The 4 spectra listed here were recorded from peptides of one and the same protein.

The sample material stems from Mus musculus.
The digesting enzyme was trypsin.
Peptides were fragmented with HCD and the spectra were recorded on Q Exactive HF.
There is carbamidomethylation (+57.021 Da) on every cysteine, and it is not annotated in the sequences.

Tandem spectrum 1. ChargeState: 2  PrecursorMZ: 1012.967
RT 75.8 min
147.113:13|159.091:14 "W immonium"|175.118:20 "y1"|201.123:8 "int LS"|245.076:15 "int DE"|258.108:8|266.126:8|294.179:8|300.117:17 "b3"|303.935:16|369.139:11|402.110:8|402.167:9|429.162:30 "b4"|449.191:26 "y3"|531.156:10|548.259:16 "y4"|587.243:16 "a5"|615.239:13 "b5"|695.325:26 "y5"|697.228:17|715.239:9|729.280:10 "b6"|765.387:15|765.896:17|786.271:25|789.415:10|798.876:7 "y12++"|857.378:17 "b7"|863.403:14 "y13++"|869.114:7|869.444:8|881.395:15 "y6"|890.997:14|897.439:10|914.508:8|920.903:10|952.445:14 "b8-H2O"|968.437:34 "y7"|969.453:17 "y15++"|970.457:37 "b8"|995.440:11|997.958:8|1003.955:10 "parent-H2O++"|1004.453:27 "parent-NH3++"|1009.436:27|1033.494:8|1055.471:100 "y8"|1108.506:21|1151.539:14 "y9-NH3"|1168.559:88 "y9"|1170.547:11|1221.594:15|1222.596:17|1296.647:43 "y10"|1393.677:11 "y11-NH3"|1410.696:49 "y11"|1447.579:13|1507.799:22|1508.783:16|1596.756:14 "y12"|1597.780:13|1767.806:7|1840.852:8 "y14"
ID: SPDEWNKLSSWFVCNR
Match probability: 0.99

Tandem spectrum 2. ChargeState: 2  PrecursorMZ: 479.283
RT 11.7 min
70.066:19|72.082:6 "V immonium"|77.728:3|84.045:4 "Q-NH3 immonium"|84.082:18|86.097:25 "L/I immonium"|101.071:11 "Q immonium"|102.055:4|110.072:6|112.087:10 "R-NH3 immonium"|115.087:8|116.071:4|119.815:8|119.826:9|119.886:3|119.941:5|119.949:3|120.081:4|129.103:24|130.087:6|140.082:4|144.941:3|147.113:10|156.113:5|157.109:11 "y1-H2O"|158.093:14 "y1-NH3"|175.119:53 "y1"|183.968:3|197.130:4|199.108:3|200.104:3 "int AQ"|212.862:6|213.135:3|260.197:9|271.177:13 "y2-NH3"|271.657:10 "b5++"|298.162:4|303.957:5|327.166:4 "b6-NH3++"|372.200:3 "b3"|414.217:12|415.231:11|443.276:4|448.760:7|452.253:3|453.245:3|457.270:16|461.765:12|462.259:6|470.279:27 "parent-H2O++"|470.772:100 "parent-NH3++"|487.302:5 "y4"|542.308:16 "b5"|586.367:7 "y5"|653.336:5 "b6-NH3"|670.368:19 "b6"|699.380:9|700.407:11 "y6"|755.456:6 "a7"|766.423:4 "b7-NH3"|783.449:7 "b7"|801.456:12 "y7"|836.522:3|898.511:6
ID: RTNVAQIR
Match probability: 0.99

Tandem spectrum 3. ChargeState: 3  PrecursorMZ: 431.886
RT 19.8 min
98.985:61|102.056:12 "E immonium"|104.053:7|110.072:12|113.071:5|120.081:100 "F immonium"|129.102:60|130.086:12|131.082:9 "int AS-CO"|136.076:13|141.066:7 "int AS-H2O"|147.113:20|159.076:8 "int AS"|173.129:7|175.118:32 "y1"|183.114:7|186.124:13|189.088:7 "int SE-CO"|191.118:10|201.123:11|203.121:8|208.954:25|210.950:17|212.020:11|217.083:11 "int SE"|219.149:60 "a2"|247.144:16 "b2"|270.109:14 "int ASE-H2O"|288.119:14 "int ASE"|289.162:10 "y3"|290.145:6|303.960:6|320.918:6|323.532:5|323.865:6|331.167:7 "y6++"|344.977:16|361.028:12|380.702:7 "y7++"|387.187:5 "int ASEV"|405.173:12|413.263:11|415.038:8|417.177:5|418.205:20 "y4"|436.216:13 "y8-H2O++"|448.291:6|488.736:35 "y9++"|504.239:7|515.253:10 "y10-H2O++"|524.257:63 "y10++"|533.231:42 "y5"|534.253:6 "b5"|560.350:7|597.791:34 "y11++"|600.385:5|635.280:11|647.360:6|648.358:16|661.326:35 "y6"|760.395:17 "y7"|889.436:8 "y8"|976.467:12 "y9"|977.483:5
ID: VFASEVKDEGGR
Match probability: 0.99

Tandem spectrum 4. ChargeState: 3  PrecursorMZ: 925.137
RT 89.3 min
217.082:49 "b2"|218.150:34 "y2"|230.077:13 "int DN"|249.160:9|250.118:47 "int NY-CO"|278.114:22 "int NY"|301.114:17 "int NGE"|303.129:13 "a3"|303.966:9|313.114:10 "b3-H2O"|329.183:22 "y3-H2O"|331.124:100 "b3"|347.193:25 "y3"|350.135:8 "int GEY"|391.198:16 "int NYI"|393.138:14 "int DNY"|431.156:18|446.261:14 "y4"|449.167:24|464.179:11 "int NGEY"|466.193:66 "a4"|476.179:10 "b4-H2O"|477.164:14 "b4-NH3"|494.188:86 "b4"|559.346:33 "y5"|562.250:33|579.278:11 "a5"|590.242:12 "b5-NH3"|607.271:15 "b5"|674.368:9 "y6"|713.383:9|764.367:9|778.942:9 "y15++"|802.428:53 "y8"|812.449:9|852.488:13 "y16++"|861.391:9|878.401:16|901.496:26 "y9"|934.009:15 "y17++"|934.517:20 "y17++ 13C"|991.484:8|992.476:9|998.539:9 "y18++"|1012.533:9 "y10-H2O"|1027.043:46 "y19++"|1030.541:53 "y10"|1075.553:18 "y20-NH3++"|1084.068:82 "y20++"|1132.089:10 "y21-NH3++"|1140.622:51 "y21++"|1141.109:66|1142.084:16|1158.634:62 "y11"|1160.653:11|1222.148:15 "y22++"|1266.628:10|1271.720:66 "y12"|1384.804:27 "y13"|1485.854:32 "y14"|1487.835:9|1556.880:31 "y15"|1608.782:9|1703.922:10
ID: TDNYINGEYFATIIKEVGADLVEAK
Match probability: 0.99

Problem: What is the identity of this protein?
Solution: AMP deaminase 1 (Ampd1, Q3V1D3).

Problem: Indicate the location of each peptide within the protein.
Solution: VFASEVKDEGGR (24-35), TDNYINGEYFATIIKEVGADLVEAK (392-416), SPDEWNKLSSWFVCNR (430-445), RTNVAQIR (715-722).

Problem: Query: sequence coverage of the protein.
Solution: 8% (61 of 745 residues).